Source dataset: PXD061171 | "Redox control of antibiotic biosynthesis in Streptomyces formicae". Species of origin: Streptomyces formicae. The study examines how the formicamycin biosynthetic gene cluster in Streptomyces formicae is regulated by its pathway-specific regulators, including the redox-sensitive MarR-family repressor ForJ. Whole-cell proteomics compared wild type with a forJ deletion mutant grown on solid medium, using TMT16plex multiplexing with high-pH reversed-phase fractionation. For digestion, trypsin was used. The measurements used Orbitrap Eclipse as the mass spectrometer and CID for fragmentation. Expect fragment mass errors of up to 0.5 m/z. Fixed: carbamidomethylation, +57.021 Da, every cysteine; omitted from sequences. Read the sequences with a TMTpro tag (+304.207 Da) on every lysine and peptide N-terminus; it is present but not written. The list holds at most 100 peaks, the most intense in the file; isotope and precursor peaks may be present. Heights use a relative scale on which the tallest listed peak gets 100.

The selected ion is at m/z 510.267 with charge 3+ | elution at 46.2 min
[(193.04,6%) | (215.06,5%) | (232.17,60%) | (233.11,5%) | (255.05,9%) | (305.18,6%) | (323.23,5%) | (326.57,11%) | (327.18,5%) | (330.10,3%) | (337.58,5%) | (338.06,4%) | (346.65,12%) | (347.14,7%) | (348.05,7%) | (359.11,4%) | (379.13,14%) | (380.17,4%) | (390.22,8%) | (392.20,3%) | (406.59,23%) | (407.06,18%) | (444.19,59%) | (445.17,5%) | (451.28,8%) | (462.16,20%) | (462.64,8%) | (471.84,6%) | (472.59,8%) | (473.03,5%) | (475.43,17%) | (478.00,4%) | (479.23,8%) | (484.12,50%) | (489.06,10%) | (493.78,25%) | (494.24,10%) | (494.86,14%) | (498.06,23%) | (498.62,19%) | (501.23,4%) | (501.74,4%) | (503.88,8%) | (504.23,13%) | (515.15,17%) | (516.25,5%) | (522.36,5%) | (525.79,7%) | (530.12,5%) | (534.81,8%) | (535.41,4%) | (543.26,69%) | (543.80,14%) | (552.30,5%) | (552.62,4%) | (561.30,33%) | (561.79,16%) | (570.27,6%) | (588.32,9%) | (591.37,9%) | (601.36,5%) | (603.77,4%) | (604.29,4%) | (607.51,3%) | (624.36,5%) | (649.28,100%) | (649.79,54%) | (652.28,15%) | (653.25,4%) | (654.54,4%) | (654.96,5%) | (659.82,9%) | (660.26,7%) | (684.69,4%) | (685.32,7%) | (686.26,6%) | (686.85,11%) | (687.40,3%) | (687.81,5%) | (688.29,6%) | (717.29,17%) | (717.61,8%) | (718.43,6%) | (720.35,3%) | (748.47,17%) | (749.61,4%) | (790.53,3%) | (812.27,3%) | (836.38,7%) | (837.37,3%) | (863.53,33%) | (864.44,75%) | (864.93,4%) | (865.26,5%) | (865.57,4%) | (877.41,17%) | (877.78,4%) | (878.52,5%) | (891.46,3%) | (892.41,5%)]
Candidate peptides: {"AVLECHAPDGR": "99%"}
Mods: only the fixed ones
Explained intensity: 36%
Bond coverage: 8 of 10
Protein match: Beta-ketoacyl synthase N-terminal domain-containing protein (KY5_4559c, A0A291QDK1)
Precursor neutral mass: 1527.779 Da
Residues the ladder does not order: A1-V2, G10-R11
Fragment assignments: y2 at 232.17, y6 2+ at 326.57, y3 at 347.14, y7 2+ at 406.59, y4 at 444.19, y4 isotope at 445.17, b2 at 475.43, precursor-H2O 3+ at 504.23, y5 at 515.15, y5 isotope at 516.25, b7 2+ at 543.26, b3 at 588.32, b9 2+ at 649.28, y6 at 652.28, y6 isotope at 653.25, b4 at 717.29, y7 at 812.27, b5 at 877.41